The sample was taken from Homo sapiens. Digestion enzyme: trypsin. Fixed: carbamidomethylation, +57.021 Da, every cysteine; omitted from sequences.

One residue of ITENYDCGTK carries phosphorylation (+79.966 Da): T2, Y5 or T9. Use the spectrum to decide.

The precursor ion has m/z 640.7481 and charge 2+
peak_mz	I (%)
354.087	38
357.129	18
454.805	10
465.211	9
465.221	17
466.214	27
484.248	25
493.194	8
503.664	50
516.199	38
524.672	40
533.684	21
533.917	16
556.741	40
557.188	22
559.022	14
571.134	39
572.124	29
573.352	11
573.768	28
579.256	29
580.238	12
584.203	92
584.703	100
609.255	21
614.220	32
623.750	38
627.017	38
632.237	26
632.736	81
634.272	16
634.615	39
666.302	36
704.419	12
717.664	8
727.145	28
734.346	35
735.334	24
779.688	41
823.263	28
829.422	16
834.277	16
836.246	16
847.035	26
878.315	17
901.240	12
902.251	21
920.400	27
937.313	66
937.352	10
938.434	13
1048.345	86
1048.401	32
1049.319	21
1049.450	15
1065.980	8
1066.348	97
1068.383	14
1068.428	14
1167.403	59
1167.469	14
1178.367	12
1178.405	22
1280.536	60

ITENY(ph)DCGTK, with Y5 as the site. Ion evidence (y6 at 823.263, y7 at 937.313 and y8 at 1066.348) fits Y5, not T2. Modification at Y5 explains y4 at 465.211 and y5 at 580.238; modification at T9 does not.

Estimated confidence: 0.99
Peaks accounted for: [(465.211, "y4"), (524.672, "y8-H2O^2"), (533.684, "y8^2"), (580.238, "y5"), (584.203, "y9^2"), (584.703, "y9^2+i"), (632.237, "parent-NH3^2"), (823.263, "y6"), (937.313, "y7"), (1048.345, "y8-H2O"), (1049.319, "y8-NH3"), (1066.348, "y8"), (1167.403, "y9")]